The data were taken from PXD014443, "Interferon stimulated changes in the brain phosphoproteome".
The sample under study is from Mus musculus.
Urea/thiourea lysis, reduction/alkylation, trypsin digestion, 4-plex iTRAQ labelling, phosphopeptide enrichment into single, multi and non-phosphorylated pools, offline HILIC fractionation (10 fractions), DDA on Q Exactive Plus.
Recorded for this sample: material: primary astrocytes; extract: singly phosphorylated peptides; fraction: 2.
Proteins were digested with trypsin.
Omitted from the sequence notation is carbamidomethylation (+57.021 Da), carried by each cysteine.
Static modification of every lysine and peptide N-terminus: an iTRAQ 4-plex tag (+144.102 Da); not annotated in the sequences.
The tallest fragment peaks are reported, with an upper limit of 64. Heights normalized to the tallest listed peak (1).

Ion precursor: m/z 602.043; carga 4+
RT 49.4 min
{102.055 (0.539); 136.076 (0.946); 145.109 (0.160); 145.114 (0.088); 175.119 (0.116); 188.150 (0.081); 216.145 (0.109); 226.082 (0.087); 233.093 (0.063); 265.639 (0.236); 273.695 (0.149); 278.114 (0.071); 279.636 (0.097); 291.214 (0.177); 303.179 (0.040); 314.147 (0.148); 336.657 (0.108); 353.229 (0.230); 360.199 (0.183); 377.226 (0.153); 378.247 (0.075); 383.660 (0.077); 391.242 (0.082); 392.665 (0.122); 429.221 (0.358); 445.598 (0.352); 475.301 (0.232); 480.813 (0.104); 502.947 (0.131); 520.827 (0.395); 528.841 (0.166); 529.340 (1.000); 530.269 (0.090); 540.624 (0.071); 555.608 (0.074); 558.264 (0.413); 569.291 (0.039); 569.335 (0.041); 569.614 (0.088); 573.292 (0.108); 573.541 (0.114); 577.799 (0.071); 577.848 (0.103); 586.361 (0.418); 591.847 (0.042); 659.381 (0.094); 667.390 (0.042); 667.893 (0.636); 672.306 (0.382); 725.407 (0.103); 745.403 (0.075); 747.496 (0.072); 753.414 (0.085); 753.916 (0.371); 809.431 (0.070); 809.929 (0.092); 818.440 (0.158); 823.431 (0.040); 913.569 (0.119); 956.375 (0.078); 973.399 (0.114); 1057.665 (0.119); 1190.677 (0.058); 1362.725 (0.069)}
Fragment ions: 291.214 (y1), 378.247 (y2), 475.301 (y3), 747.496 (y4), 480.813 (y6++), 1057.665 (y7), 529.340 (y7++), 353.229 (y7+++), 586.361 (y8++), 391.242 (y8+++), 667.893 (y9++), 445.598 (y9+++), 725.407 (y10++), 753.916 (y11++), 502.947 (y11+++), 818.440 (y12++), 216.145 (b1), 303.179 (b2), 360.199 (b3), 520.827 (y7-NH3++), 577.848 (y8-NH3++), 659.381 (y9-NH3++), 745.403 (y11-NH3++), 809.431 (y12-H2O++), 809.929 (y12-NH3++), 429.221 (b4-H3PO4), 558.264 (b5-H3PO4), 672.306 (b6-H3PO4), 973.399 (b9-H3PO4), 188.150 (a1), 278.114 (int. YN), 102.055 (immonium E), 136.076 (immonium Y), 145.109 (cleaved tag)
Top hit: ASGS[Phospho]ENEGDYNPGRKPSK (confidence 99%)
Modifications: phosphorylation on S4
Calculated monoisotopic mass: 2404.1386 Da
Matched intensity: 75%
Protein match: DNA topoisomerase 2-beta (Top2b, Q64511)
Species: Mus musculus
Precursor neutral mass: 2404.143 Da